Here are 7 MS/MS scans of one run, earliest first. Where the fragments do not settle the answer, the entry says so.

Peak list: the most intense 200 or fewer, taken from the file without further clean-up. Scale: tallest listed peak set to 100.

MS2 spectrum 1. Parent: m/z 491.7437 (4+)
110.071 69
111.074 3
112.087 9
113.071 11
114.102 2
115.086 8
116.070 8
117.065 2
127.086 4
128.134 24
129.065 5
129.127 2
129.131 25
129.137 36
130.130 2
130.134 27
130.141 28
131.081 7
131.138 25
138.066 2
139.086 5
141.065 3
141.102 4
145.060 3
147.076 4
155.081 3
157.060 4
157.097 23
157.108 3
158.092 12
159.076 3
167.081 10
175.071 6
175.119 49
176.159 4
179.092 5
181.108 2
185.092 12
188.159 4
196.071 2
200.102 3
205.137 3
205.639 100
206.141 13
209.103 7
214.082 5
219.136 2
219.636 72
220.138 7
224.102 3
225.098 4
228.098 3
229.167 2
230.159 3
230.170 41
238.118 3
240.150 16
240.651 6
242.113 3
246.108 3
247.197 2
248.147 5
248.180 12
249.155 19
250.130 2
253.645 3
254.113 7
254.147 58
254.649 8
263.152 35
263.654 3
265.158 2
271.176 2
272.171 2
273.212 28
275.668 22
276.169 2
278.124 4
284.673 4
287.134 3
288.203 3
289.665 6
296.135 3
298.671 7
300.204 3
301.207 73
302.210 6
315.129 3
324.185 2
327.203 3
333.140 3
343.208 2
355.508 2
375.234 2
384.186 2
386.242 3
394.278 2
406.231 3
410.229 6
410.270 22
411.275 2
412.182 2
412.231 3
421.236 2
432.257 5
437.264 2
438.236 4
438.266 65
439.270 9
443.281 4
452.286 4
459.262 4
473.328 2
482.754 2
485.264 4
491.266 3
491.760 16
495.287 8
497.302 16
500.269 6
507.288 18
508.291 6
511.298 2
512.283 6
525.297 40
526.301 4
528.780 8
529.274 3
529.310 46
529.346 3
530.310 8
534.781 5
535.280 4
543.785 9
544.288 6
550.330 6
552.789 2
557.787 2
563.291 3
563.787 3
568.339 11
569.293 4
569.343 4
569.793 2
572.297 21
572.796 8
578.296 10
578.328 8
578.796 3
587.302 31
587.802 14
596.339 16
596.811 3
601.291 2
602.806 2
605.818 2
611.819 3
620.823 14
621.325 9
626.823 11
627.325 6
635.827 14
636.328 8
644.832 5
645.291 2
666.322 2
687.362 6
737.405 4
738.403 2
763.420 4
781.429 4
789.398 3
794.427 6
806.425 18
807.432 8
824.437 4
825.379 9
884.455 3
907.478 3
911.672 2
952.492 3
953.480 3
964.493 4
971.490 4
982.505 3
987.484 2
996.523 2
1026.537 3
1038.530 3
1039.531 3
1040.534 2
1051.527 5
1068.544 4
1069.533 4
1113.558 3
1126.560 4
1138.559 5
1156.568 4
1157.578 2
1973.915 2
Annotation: 110.071 -> imm H | 111.074 -> imm H isotope | 112.087 -> imm R-NH3 | 117.065 -> int(SG-CO) | 127.086 -> int(PG-CO) | 128.134 -> reporter | 129.127 -> reporter | 129.131 -> reporter | 129.137 -> reporter | 130.130 -> reporter | 130.134 -> reporter | 130.141 -> reporter | 131.081 -> int(SA-CO) | 131.138 -> reporter | 141.065 -> int(SA-H2O) | 145.060 -> int(SG) | 147.076 -> int(SS-CO) | 155.081 -> int(PG) | 157.060 -> int(SS-H2O) | 157.097 -> int(PS-CO) | 157.108 -> y1-H2O | 158.092 -> y1-NH3 | 159.076 -> int(SA) | 167.081 -> int(PS-H2O) | 175.071 -> int(SS) | 175.119 -> y1 | 185.092 -> int(PS) | 219.636 -> b2++ | 220.138 -> b2++ isotope | 224.102 -> int(PGS-H2O) | 225.098 -> int(HS) | 230.170 -> whole tag | 242.113 -> int(PGS) | 254.147 -> b3-H2O++ | 254.649 -> b3-H2O++ isotope | 263.152 -> b3++ | 263.654 -> b3++ isotope | 265.158 -> y5++ | 271.176 -> y2-NH3 | 273.212 -> a1 | 278.124 -> int(HSA-H2O) | 288.203 -> y2 | 289.665 -> b4-H2O++ | 296.135 -> int(HSA) | 298.671 -> b4++ | 301.207 -> b1 | 302.210 -> b1 isotope | 343.208 -> y6++ | 375.234 -> y3 | 410.270 -> a2 | 411.275 -> a2 isotope | 421.236 -> y8-H2O++ | 432.257 -> y4 | 438.266 -> b2 | 439.270 -> b2 isotope | 497.302 -> a3 | 500.269 -> y10-H3PO4++ | 507.288 -> b3-H2O | 508.291 -> b3-H2O isotope | 511.298 -> y5-H2O | 512.283 -> y5-NH3 | 525.297 -> b3 | 526.301 -> b3 isotope | 529.310 -> y5 | 530.310 -> y5 isotope | 543.785 -> y11-H3PO4++ | 544.288 -> y11-H3PO4++ isotope | 568.339 -> a4 | 569.343 -> a4 isotope | 578.328 -> b4-H2O | 587.302 -> y12-H3PO4++ | 587.802 -> y12-H3PO4++ isotope | 596.339 -> b4 | 635.827 -> y13-H3PO4++ | 636.328 -> y13-H3PO4++ isotope
ID: [+229.1629]-AHSAPSSGT[+79.9663]SSRPGSIR
How sure: less likely
Other candidates: [+229.1629]-AHSAPSSGTS[+79.9663]SRPGSIR [less likely]; [+229.1629]-AHSAPSSGTSS[+79.9663]RPGSIR [less likely]; [+229.1629]-AHSAPSS[+79.9663]GTSSRPGSIR [less likely]
The doubt is over which residue is modified.

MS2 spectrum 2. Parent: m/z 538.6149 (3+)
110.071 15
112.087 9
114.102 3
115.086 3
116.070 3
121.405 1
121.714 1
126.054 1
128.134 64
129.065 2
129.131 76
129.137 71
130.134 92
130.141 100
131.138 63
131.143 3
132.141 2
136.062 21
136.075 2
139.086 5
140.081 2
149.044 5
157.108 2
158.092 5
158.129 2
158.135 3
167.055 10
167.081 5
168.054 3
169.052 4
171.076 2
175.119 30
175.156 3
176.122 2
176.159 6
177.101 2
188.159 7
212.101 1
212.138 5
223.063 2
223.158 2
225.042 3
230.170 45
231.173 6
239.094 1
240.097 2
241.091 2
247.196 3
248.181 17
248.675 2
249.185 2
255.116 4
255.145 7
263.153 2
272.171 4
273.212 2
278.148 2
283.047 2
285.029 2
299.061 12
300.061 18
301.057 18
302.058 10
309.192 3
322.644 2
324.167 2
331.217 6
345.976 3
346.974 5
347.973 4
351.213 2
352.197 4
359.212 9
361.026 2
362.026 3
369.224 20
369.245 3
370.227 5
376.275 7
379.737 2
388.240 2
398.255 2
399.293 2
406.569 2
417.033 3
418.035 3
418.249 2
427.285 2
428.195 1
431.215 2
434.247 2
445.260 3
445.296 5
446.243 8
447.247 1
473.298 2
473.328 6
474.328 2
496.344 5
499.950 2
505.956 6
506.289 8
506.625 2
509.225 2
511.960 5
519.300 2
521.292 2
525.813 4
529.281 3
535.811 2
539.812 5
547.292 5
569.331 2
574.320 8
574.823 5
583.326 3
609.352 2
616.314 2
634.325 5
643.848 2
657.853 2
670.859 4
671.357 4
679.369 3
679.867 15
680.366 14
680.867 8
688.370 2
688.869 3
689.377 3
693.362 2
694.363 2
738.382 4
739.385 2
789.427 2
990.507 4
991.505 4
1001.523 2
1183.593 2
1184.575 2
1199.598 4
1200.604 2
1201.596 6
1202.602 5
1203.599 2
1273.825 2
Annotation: 112.087 -> imm R-NH3 | 128.134 -> reporter | 129.131 -> reporter | 129.137 -> reporter | 130.134 -> reporter | 130.141 -> reporter | 131.138 -> reporter | 131.143 -> reporter | 132.141 -> reporter isotope | 157.108 -> y1-H2O | 158.092 -> y1-NH3 | 175.119 -> y1 | 176.122 -> y1 isotope | 230.170 -> whole tag | 231.173 -> whole tag isotope | 255.145 -> y2-NH3 | 272.171 -> y2 | 331.217 -> a1 | 351.213 -> y3-H2O | 352.197 -> y3-NH3 | 359.212 -> b1 | 369.224 -> y3 | 370.227 -> y3 isotope | 398.255 -> y5-H3PO4++ | 418.249 -> a2 | 446.243 -> b2 | 447.247 -> b2 isotope | 505.956 -> precursor-H3PO4+++ | 506.289 -> precursor-H3PO4+++ isotope | 506.625 -> precursor-H3PO4+++ 2nd isotope | 519.300 -> a3 | 529.281 -> b3-H2O | 535.811 -> y8-H3PO4++ | 547.292 -> b3 | 574.320 -> b7-H3PO4++ | 574.823 -> b7-H3PO4++ isotope | 616.314 -> b4-H2O | 634.325 -> b4
ID: [+229.1629]-ESTSSK[+229.1629]S[+79.9663]PPR
How sure: almost certain
Other candidates: none

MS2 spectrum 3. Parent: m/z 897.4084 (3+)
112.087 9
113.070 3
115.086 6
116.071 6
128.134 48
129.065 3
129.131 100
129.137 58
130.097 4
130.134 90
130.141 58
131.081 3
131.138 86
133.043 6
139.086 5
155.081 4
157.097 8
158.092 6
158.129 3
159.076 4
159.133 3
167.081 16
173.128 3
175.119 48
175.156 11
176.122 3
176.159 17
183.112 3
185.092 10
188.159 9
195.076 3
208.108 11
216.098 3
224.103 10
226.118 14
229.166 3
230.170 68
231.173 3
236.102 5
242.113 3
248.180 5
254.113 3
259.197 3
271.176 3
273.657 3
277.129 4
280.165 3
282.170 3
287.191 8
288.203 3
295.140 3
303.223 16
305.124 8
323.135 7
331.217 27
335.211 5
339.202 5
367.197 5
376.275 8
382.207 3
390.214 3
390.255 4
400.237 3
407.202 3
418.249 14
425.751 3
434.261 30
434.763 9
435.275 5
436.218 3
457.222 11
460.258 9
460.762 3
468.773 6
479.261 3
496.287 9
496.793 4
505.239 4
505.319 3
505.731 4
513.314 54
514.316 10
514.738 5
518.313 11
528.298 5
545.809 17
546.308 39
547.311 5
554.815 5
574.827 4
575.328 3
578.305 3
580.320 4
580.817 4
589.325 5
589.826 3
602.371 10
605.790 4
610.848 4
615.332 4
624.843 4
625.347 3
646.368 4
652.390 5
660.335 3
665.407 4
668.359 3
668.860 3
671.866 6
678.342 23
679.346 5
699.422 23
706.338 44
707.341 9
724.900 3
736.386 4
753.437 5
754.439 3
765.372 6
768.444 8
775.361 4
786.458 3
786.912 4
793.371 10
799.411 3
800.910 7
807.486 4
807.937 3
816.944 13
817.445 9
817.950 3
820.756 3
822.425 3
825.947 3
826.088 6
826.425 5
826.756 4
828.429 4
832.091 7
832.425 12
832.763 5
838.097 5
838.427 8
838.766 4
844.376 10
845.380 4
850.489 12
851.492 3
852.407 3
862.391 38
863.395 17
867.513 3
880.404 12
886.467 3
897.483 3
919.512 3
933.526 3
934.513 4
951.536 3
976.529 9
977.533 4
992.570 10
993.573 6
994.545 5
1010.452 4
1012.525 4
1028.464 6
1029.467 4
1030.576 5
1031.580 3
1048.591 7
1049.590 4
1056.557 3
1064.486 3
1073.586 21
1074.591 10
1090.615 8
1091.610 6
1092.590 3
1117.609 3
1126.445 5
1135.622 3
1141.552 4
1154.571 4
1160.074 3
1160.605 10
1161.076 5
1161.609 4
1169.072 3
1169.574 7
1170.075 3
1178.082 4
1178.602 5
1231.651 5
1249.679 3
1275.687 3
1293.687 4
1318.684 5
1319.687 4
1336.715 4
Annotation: 112.087 -> imm R-NH3 | 128.134 -> reporter | 129.131 -> reporter | 129.137 -> reporter | 130.134 -> reporter | 130.141 -> reporter | 131.081 -> int(SA-CO) | 131.138 -> reporter | 133.043 -> imm C(cam) | 155.081 -> int(PG) | 157.097 -> int(PS-CO) | 158.092 -> y1-NH3 | 159.076 -> int(SA) | 167.081 -> int(PS-H2O) | 175.119 -> y1 | 176.122 -> y1 isotope | 185.092 -> int(PS) | 216.098 -> int(SQ) | 224.103 -> int(SPG-H2O) | 226.118 -> int(PQ) | 230.170 -> whole tag | 231.173 -> whole tag isotope | 242.113 -> int(SPG) | 271.176 -> y2-NH3 | 288.203 -> y2 | 303.223 -> a1 | 331.217 -> b1 | 335.211 -> y5++ | 339.202 -> int(PQI) | 390.255 -> a2 | 400.237 -> b2-H2O | 418.249 -> b2 | 425.751 -> y7-NH3++ | 434.261 -> y7++ | 434.763 -> y7++ isotope | 468.773 -> y8-H3PO4++ | 496.287 -> y4-NH3 | 513.314 -> y4 | 514.316 -> y4 isotope | 518.313 -> a3 | 528.298 -> b3-H2O | 545.809 -> y10-H3PO4++ | 546.308 -> b3 | 547.311 -> b3 isotope | 580.320 -> int(PTRPQ) | 589.325 -> y11-H3PO4++ | 589.826 -> y11-H3PO4++ isotope | 624.843 -> y12-H3PO4++ | 625.347 -> y12-H3PO4++ isotope | 652.390 -> y5-NH3 | 668.359 -> y13-H3PO4++ | 668.860 -> y13-H3PO4++ isotope | 678.342 -> a4 | 679.346 -> a4 isotope | 706.338 -> b4 | 707.341 -> b4 isotope | 724.900 -> y14-H3PO4++ | 753.437 -> y6-NH3 | 754.439 -> y6-NH3 isotope | 765.372 -> y14-NH3++ | 775.361 -> b5-H2O | 793.371 -> b5 | 816.944 -> y16-H3PO4++ | 817.445 -> y16-H3PO4++ isotope | 817.950 -> y16-H3PO4++ 2nd isotope | 850.489 -> y7-NH3 | 851.492 -> y7-NH3 isotope | 862.391 -> b6-H3PO4 | 863.395 -> b6-H3PO4 isotope | 867.513 -> y7 | 1090.615 -> y10-H3PO4 | 1091.610 -> y10-H3PO4 isotope | 1126.445 -> b8-H2O
ID: [+229.1629]-TSQC[+57.0215]SS[+79.9663]PSLSASPGS[+79.9663]PTRPQIR
How sure: about even
Other candidates: [+229.1629]-TSQC[+57.0215]SS[+79.9663]PSLSAS[+79.9663]PGSPTRPQIR [less likely]; [+229.1629]-TSQC[+57.0215]SSPS[+79.9663]LSASPGS[+79.9663]PTRPQIR [less likely]
The doubt is over which residue is modified.

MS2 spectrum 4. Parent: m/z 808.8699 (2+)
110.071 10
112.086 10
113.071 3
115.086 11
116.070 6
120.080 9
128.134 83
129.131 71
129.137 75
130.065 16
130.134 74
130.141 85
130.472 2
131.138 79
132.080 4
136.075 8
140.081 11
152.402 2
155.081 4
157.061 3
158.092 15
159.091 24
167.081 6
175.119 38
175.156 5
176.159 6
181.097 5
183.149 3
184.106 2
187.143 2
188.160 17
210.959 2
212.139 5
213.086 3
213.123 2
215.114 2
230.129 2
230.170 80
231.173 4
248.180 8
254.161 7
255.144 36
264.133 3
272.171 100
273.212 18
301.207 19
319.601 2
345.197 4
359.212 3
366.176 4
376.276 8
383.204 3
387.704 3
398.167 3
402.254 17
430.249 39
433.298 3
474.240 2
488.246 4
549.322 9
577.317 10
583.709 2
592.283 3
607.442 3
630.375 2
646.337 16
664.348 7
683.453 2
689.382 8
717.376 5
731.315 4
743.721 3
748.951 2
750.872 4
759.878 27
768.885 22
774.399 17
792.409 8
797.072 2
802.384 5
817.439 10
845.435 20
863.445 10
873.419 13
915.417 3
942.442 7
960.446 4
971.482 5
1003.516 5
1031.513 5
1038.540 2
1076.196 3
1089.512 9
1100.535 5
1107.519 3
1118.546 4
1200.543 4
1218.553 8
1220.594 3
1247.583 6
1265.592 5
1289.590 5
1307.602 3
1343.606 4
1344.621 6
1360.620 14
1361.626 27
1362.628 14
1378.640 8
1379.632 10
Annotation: 112.086 -> imm R-NH3 | 120.080 -> imm F | 128.134 -> reporter | 129.131 -> reporter | 129.137 -> reporter | 130.134 -> reporter | 130.141 -> reporter | 131.138 -> reporter | 158.092 -> y1-NH3 | 159.091 -> imm W | 175.119 -> y1 | 230.170 -> whole tag | 231.173 -> whole tag isotope | 254.161 -> y2-H2O | 255.144 -> y2-NH3 | 272.171 -> y2 | 273.212 -> a1 | 301.207 -> b1 | 383.204 -> y3-H2O | 402.254 -> a2 | 430.249 -> b2 | 488.246 -> y4 | 549.322 -> a3 | 577.317 -> b3 | 646.337 -> b4-H3PO4 | 717.376 -> b5-H3PO4 | 759.878 -> precursor-H3PO4++ | 774.399 -> b6-H3PO4 | 802.384 -> y7 | 845.435 -> b7-H3PO4 | 873.419 -> y8 | 942.442 -> y9-H3PO4 | 1031.513 -> b8-H3PO4 | 1089.512 -> y10-H3PO4 | 1118.546 -> b9-H3PO4 | 1218.553 -> y11-H3PO4 | 1247.583 -> b10-H3PO4
ID: [+229.1629]-AEFS[+79.9663]AGAWSEPR
How sure: almost certain
Other candidates: none

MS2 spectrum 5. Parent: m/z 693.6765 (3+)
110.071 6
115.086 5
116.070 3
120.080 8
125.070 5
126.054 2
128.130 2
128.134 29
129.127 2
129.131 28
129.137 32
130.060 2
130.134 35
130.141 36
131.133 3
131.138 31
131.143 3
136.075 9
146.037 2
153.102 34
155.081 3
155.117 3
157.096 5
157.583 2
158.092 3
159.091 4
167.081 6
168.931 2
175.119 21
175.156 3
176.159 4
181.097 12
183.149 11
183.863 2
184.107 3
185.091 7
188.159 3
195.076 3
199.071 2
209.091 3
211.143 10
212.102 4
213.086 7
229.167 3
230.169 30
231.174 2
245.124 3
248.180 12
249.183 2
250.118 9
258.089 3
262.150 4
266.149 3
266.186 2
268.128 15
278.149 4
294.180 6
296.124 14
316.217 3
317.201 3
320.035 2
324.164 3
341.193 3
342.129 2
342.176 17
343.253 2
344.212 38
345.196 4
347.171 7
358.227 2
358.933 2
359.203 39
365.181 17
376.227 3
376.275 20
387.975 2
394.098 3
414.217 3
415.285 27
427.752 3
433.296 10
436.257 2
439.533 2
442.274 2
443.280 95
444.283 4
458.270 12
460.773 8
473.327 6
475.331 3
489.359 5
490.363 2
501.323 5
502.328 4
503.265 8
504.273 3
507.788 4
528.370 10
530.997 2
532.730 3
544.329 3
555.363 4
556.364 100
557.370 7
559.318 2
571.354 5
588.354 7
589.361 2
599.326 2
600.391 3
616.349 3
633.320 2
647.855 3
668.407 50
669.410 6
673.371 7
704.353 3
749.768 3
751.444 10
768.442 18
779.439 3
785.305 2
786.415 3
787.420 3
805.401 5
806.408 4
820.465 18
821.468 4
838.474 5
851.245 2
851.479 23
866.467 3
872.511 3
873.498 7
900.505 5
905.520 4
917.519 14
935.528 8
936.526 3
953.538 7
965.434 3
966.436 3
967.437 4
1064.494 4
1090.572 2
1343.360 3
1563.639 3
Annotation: 128.130 -> reporter | 128.134 -> reporter | 129.127 -> reporter | 129.131 -> reporter | 129.137 -> reporter | 130.134 -> reporter | 130.141 -> reporter | 131.133 -> reporter | 131.138 -> reporter | 131.143 -> reporter | 157.096 -> int(PS-CO) | 158.092 -> y1-NH3 | 167.081 -> int(PS-H2O) | 175.119 -> y1 | 183.149 -> int(IP-CO) | 185.091 -> int(PS) | 211.143 -> int(IP) | 213.086 -> int(PD) | 230.169 -> whole tag | 231.174 -> whole tag isotope | 245.124 -> y2-NH3 | 262.150 -> y2 | 316.217 -> a1 | 341.193 -> y3-H2O | 342.176 -> y3-NH3 | 344.212 -> b1 | 359.203 -> y3 | 376.227 -> y7-H3PO4++ | 394.098 -> int(PDT[+79.9663]) | 415.285 -> a2 | 443.280 -> b2 | 444.283 -> b2 isotope | 458.270 -> y4 | 528.370 -> a3 | 556.364 -> b3 | 557.370 -> b3 isotope | 571.354 -> y5 | 668.407 -> y6 | 669.410 -> y6 isotope | 751.444 -> y7-H3PO4 | 768.442 -> b5 | 838.474 -> y8-H3PO4 | 851.479 -> b6-H3PO4 | 935.528 -> y9-H3PO4 | 936.526 -> y9-H3PO4 isotope
ID: [+229.1629]-NVIPDT[+79.9663]PPST[+79.9663]PLVPSR
How sure: almost certain
Other candidates: none

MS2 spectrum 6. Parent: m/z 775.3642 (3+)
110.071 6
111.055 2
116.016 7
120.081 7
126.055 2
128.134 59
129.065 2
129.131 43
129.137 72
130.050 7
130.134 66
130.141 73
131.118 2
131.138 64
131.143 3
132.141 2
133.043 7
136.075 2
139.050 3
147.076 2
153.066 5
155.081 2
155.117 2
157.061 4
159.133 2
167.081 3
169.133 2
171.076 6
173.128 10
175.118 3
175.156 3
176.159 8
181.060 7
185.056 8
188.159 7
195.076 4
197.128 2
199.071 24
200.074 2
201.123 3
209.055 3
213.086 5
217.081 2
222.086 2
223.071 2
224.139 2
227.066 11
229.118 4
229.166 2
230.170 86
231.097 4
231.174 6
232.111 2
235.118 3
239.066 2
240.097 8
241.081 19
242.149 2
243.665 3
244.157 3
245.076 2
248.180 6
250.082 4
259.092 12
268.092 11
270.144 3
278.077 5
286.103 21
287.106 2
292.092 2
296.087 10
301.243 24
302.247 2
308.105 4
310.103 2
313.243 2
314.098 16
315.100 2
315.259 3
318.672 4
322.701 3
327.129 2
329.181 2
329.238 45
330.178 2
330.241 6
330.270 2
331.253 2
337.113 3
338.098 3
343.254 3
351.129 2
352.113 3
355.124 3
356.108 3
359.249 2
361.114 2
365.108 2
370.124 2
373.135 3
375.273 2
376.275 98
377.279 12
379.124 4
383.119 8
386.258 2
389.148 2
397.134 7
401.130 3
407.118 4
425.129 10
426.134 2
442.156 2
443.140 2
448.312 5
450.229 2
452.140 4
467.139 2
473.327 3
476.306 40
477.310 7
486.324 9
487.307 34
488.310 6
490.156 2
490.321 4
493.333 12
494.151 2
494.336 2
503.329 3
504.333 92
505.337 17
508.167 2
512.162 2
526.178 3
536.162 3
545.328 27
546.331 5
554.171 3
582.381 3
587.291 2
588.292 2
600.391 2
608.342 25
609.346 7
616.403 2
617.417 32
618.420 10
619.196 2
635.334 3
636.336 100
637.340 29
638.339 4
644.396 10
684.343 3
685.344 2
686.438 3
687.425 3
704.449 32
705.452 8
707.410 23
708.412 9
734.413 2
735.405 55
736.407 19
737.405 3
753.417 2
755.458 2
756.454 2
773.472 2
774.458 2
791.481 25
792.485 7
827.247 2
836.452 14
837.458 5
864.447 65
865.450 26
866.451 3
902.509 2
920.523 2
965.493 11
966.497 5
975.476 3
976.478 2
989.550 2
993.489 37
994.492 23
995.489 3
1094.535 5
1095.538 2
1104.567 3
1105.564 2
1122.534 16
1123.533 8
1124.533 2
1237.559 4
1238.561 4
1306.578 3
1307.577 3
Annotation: 120.081 -> imm F | 128.134 -> reporter | 129.131 -> reporter | 129.137 -> reporter | 130.134 -> reporter | 130.141 -> reporter | 131.138 -> reporter | 131.143 -> reporter | 132.141 -> reporter isotope | 133.043 -> imm C(cam) | 173.128 -> int(SL-CO) | 199.071 -> int(ES-H2O) | 200.074 -> int(ES-H2O) isotope | 201.123 -> int(SL) | 217.081 -> int(ES) | 227.066 -> int(ED-H2O) | 229.118 -> int(VE) | 230.170 -> whole tag | 231.097 -> int(EE-CO) | 231.174 -> whole tag isotope | 241.081 -> int(EE-H2O) | 242.149 -> int(LQ) | 244.157 -> y2-NH3++ | 245.076 -> int(ED) | 259.092 -> int(EE) | 301.243 -> a1 | 302.247 -> a1 isotope | 308.105 -> int(FC[+57.0215]) | 329.181 -> int(SLQ) | 329.238 -> b1 | 330.241 -> b1 isotope | 359.249 -> y1-NH3 | 376.275 -> y1 | 377.279 -> y1 isotope | 389.148 -> int(C[+57.0215]VE) | 448.312 -> a2 | 476.306 -> b2 | 477.310 -> b2 isotope | 486.324 -> y2-H2O | 487.307 -> y2-NH3 | 488.310 -> y2-NH3 isotope | 504.333 -> y2 | 505.337 -> y2 isotope | 600.391 -> y3-NH3 | 608.342 -> a3 | 609.346 -> a3 isotope | 617.417 -> y3 | 618.420 -> y3 isotope | 636.336 -> b3 | 637.340 -> b3 isotope | 638.339 -> b3 2nd isotope | 686.438 -> y4-H2O | 687.425 -> y4-NH3 | 704.449 -> y4 | 705.452 -> y4 isotope | 707.410 -> a4 | 708.412 -> a4 isotope | 735.405 -> b4 | 736.407 -> b4 isotope | 737.405 -> b4 2nd isotope | 773.472 -> y5-H2O | 791.481 -> y5 | 792.485 -> y5 isotope | 836.452 -> a5 | 837.458 -> a5 isotope | 864.447 -> b5 | 865.450 -> b5 isotope | 866.451 -> b5 2nd isotope | 902.509 -> y6-H2O | 920.523 -> y6 | 965.493 -> a6 | 966.497 -> a6 isotope | 975.476 -> b6-H2O | 976.478 -> b6-H2O isotope | 989.550 -> y7-H3PO4 | 993.489 -> b6 | 994.492 -> b6 isotope | 995.489 -> b6 2nd isotope | 1094.535 -> a7 | 1095.538 -> a7 isotope | 1104.567 -> y8-H3PO4 | 1105.564 -> y8-H3PO4 isotope | 1122.534 -> b7 | 1123.533 -> b7 isotope | 1124.533 -> b7 2nd isotope | 1237.559 -> b8 | 1238.561 -> b8 isotope | 1306.578 -> b9-H3PO4 | 1307.577 -> b9-H3PO4 isotope
ID: [+229.1629]-VFC[+57.0215]VEEEDS[+79.9663]ESSLQK[+229.1629]
How sure: almost certain
Other candidates: none

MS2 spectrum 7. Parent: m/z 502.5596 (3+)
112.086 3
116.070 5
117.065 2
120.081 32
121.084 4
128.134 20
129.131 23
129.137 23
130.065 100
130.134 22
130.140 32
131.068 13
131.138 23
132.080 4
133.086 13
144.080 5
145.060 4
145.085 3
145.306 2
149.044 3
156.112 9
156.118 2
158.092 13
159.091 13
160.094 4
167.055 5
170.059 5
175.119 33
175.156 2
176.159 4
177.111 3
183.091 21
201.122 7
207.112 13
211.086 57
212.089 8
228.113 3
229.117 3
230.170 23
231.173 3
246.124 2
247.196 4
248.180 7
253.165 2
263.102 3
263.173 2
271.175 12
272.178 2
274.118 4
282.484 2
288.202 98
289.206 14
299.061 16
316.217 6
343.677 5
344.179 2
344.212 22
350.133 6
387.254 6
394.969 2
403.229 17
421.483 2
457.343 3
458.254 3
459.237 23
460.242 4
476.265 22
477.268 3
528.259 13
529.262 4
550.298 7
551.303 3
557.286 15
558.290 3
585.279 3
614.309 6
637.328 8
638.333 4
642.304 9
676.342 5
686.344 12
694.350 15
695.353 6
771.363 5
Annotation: 112.086 -> imm R-NH3 | 117.065 -> int(GS-CO) | 120.081 -> imm F | 121.084 -> imm F isotope | 128.134 -> reporter | 129.131 -> reporter | 129.137 -> reporter | 130.134 -> reporter | 130.140 -> reporter | 131.138 -> reporter | 145.060 -> int(GS) | 158.092 -> y1-NH3 | 159.091 -> imm W | 160.094 -> imm W isotope | 175.119 -> y1 | 201.122 -> int(DL-CO) | 229.117 -> int(DL) | 230.170 -> whole tag | 231.173 -> whole tag isotope | 263.102 -> int(FD) | 271.175 -> y2-NH3 | 272.178 -> y2-NH3 isotope | 288.202 -> y2 | 289.206 -> y2 isotope | 316.217 -> a1 | 344.212 -> b1 | 350.133 -> int(SFD) | 403.229 -> y3 | 459.237 -> b2 | 460.242 -> b2 isotope | 528.259 -> b3-H3PO4 | 529.262 -> b3-H3PO4 isotope | 550.298 -> y4 | 551.303 -> y4 isotope | 637.328 -> y5 | 638.333 -> y5 isotope | 676.342 -> y6-H2O | 694.350 -> y6 | 695.353 -> y6 isotope | 771.363 -> b5-H3PO4
ID: [+229.1629]-NDS[+79.9663]WGSFDLR
How sure: almost certain
Other candidates: none

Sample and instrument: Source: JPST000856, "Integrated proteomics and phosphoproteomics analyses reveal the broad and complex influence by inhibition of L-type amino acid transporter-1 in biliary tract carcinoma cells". Species sampled: Homo sapiens. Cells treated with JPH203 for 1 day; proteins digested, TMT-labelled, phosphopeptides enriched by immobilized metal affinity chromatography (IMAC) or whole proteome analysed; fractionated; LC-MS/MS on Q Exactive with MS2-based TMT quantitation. Sample conditions: strain: KKU-100; material: biliary tract cancer cells; extract: IMAC phosphopeptide enrichment. enzyme=trypsin. Spectra were acquired on Q Exactive.